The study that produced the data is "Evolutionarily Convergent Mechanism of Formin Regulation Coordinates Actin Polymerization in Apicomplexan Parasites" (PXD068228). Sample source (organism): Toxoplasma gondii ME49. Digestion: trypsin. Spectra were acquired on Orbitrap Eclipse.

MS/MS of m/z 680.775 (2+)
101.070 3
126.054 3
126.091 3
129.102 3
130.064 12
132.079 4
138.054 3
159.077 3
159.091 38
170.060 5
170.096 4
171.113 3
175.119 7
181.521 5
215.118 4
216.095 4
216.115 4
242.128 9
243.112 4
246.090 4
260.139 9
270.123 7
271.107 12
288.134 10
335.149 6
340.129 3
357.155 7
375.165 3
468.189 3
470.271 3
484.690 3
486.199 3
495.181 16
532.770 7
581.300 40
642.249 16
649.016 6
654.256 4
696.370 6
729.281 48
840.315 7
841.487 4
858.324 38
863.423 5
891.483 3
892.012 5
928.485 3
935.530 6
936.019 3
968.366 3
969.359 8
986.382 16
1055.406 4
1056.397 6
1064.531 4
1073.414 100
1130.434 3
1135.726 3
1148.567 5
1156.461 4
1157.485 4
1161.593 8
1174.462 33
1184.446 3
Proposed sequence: WTSQESFC[+57.0215]C[+57.0215]R
Probability correct: 99%
PTMs: carbamidomethylation on C8 and carbamidomethylation on C9; Chemical formula: C56H81N17O19S2; Calculated monoisotopic mass: 1359.5336 Da; Cleavages seen: 9 of 9; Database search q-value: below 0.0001; From protein: Eukaryotic translation initiation factor 2A (TGME49_258740, A0A125YPB8); Residues: 157-166; Species: Toxoplasma gondii; Measured neutral mass: 1359.535 Da; Order not fixed by the main ion series: none
Peak labels:
* 101.07 = immonium Q
* 159.09 = immonium W
* 175.12 = y(1)
* 260.14 = a(2)
* 270.12 = b(2)-H2O
* 288.13 = b(2)
* 335.15 = y(2)
* 357.16 = b(3)-H2O
* 375.17 = b(3)
* 484.69 = y(7)-H2O++
* 486.20 = b(4)-NH3
* 495.18 = y(3)
* 642.25 = y(4)
* 729.28 = y(5)
* 840.32 = y(6)-H2O
* 858.32 = y(6)
* 968.37 = y(7)-H2O
* 969.36 = y(7)-NH3
* 986.38 = y(7)
* 1055.41 = y(8)-H2O
* 1056.40 = y(8)-NH3
* 1073.41 = y(8)
* 1156.46 = y(9)-H2O
* 1174.46 = y(9)